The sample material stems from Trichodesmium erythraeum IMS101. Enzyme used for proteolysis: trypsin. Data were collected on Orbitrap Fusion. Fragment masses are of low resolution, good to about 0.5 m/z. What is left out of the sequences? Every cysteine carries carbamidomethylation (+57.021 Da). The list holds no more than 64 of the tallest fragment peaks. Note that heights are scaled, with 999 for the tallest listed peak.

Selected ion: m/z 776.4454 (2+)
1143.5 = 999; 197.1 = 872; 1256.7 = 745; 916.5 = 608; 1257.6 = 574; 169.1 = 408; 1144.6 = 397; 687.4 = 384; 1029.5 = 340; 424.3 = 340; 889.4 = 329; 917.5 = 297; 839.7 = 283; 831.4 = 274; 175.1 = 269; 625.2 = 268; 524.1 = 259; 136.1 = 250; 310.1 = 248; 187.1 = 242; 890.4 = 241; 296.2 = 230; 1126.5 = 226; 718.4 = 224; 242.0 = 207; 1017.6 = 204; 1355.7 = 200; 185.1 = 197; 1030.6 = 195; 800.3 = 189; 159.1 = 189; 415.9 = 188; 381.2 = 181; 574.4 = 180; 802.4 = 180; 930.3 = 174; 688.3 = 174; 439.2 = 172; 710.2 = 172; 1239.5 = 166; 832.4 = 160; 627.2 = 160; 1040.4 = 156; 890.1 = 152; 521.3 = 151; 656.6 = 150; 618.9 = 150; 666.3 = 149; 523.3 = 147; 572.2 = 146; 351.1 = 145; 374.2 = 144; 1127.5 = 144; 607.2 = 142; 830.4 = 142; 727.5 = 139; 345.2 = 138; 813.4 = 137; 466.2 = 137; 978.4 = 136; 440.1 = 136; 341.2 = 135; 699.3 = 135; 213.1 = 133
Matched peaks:
mz,ion
175.1,y1+ +R
345.2,y3+ +AV
574.4,y5+ +TQ
687.4,y6+ +L
802.4,y7+ +D
916.5,y8+ +N
1029.5,y9+ +I
1143.5,y10+ +N
572.2,y10++
1256.7,y11+ +L
1355.7,y12+ +V
197.1,b2+ +VP
296.2,b3+ +V
523.3,b5+ +LN
978.4,b9+
169.1,a2+
381.2,a4+
688.3,y6+ iso1
917.5,y8+ iso1
1030.6,y9+ iso1
1144.6,y10+ iso1
1257.6,y11+ iso1
Candidate: VPVLNINDLTQAVR 99%
Calculated mass: 1550.8780 Da
Mass error: -1.2 ppm
Protein: PilT protein-like (Tery_1195, Q116M2)
Neutral mass: 1550.876 Da
Residues the ladder does not order: V1-P2, T10-Q11, A12-V13